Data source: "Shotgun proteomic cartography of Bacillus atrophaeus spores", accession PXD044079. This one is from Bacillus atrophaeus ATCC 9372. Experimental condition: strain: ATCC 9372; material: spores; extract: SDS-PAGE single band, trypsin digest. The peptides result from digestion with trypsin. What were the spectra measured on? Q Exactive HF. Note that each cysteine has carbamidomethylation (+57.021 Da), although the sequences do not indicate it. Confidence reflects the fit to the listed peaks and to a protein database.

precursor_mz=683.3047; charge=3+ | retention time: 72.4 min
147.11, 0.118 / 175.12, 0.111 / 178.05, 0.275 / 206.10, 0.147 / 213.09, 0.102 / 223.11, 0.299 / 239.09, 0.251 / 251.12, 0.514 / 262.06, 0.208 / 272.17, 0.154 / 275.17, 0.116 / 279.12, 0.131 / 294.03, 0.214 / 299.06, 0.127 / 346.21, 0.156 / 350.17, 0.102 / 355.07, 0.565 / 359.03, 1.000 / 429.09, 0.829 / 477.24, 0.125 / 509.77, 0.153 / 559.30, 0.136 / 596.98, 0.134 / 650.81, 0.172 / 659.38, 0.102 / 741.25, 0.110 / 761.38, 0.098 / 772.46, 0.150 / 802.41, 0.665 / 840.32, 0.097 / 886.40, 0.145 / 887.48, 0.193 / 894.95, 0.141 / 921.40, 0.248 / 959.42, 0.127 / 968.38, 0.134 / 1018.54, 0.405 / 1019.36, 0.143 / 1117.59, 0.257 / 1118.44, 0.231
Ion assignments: 147.11 = y1; 275.17 = y3; 279.12 = b2; 346.21 = y4; 802.41 = y8; 1118.44 = b9
ID: MFACEHENVQPDLMAAGK
Confidence: probable
PTMs: only the fixed ones; Molecular formula: C86H134N24O28S3; Theoretical neutral mass: 2046.8962 Da; Precursor mass error: -1.9 ppm; Share of listed intensity explained: 15%; Taxon: Bacillus atrophaeus; Precursor neutral mass: 2046.892 Da; Order taken from the database: M1-F2, A3-V9, P11-M14, A16-G17